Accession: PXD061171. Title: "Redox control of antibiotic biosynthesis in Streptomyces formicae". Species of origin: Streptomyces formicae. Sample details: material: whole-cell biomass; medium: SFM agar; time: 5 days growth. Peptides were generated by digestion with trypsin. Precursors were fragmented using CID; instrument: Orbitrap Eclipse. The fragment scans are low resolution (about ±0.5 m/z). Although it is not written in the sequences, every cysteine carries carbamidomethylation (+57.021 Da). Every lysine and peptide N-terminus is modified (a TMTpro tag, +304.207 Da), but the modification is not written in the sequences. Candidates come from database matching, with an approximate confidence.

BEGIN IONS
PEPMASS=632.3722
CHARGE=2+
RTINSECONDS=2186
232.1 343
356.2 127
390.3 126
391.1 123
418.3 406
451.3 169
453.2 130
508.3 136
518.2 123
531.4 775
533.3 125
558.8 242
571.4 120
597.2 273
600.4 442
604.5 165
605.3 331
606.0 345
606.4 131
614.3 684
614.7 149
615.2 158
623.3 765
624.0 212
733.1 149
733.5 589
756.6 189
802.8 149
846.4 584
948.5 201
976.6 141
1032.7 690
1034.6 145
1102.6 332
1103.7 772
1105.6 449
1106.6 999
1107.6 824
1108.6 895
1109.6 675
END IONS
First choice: LLPQFEGR (98%)
Chemical formula: C52[13C]7H95N13[15N]2O15
Error: -0.7 ppm
Backbone bonds with an ion: 4 of 7
Taxon: Streptomyces formicae
Measured neutral mass: 1262.730 Da
Annotation: 232.1 is y2; 390.3 is a1; 418.3 is b1; 508.3 is y4; 531.4 is b2; 600.4 is a3; 623.3 is precursor-H2O++; 733.5 is y6; 756.6 is b4; 846.4 is y7; 1032.7 is b6